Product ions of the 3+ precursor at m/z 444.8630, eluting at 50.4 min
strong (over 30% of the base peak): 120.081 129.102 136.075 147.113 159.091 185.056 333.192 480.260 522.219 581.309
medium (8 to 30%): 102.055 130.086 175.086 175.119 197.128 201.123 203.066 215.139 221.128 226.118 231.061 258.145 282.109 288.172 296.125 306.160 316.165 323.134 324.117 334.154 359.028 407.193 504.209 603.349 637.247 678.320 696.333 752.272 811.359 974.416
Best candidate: DDKYN[+0.9840]DTFWK [0.99]
PTMs: deamidation on N5
Formula: C61H81N13O21
Calculated monoisotopic mass: 1331.5670 Da
Mass error: +0.1 ppm
Intensity explained: 75%
Bond coverage: 8 of 9
From protein: Endoplasmin (HSP90B1, P14625)
Residues: 477-486
Protein's organism: Homo sapiens
Order taken from the database: none
Fragment assignments: {"147.113": "y1", "333.192": "y2", "480.260": "y3", "581.309": "y4", "696.333": "y5", "811.359": "y6", "974.416": "y7", "231.061": "b2", "522.219": "b4", "637.247": "b5", "752.272": "b6", "129.102": "y1-H2O", "130.086": "y1-NH3", "316.165": "y2-NH3", "678.320": "y5-H2O", "504.209": "b4-H2O", "203.066": "a2", "306.160": "int. FW-CO", "334.154": "int. FW", "407.193": "int. DKY", "120.081": "imm(F)", "136.075": "imm(Y)", "159.091": "imm(W)"}

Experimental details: Source species: Homo sapiens. The sample: strain: HCA2-hTert; material: primary fibroblasts; genotype: ATG7 knockout; treatment: heavy SILAC labeling (13C6 Arg, 13C6 Lys); time: 2 days of labeling; medium: SILAC MEM with 15% dialyzed FBS; setting: confluent quiescent culture. Method used for fragmentation: HCD.